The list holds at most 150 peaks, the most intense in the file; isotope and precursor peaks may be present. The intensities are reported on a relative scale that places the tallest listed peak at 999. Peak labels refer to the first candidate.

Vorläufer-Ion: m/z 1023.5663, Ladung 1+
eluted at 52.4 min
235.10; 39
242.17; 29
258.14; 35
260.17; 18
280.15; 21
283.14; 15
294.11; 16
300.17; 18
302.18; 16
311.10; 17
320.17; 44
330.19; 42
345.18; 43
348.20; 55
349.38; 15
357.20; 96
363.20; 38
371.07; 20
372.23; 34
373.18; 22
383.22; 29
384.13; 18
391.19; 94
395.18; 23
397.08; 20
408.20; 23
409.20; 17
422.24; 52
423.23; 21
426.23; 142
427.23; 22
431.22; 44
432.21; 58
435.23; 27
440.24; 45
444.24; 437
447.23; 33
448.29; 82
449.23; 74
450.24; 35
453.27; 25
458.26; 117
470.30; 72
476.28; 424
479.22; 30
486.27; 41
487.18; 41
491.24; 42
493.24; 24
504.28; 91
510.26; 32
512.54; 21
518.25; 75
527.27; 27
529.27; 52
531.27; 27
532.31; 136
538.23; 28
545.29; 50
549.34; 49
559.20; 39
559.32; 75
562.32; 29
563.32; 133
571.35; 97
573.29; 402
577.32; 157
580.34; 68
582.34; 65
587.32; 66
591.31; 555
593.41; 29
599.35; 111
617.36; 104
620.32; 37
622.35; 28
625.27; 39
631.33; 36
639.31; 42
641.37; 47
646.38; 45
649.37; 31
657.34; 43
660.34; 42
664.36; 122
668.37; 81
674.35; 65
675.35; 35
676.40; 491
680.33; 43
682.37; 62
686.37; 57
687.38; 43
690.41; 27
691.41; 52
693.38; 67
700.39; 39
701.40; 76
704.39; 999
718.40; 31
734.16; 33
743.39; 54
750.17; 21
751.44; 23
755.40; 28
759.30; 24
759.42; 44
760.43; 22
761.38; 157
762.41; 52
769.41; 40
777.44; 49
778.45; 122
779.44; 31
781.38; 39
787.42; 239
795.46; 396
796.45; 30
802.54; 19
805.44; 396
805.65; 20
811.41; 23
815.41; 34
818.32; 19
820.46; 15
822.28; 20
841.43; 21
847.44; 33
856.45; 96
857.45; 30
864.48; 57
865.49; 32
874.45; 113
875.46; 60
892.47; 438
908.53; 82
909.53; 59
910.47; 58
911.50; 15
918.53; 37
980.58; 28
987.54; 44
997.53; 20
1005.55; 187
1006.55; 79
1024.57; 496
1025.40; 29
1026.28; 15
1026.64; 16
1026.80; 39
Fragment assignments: y3 at 320.17, y5 at 580.34, y7 at 795.46, y8 at 908.53, b3 at 357.20, b4 at 444.24, b5 at 591.31, b6 at 704.39, b7 at 805.44, b8 at 892.47, y5-H2O at 562.32, y6-H2O at 649.37, y7-H2O at 777.44, y7-NH3 at 778.45, b4-H2O at 426.23, b5-H2O at 573.29, b6-H2O at 686.37, b7-H2O at 787.42, b8-H2O at 874.45, a5 at 563.32, a6 at 676.40, a8 at 864.48, parent-H2O at 1005.55, internal SF at 235.10, internal KSF-H2O at 345.18, internal KSF at 363.20, internal SFIT at 449.23, internal IKSF at 476.28, b4-H2O 13C at 427.23, internal SFIT 13C at 450.24, b6-H2O 13C at 687.38, y7-NH3 13C at 779.44, y7 13C at 796.45, a8 13C at 865.49, b8-H2O 13C at 875.46, y8 13C at 909.53, parent-H2O 13C at 1006.55
Best candidate: DIKSFITSI, 99%
Modified residues: none
Explained intensity: 55%
Backbone bonds with an ion: 8 of 8
Protein: Dihydropyrimidine dehydrogenase [NADP(+)] (DPYD, Q12882)
Position in protein: 96-104

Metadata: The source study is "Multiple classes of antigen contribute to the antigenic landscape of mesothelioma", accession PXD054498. Sample from Homo sapiens. Sample details: material: pleural effusion cells; clinical group: epithelioid malignant pleural mesothelioma; extract: HLA class I peptides (W6/32 immunoprecipitation). Proteolytic digestion was not part of the sample preparation. Instrument: Bruker Daltonics timsTOF series.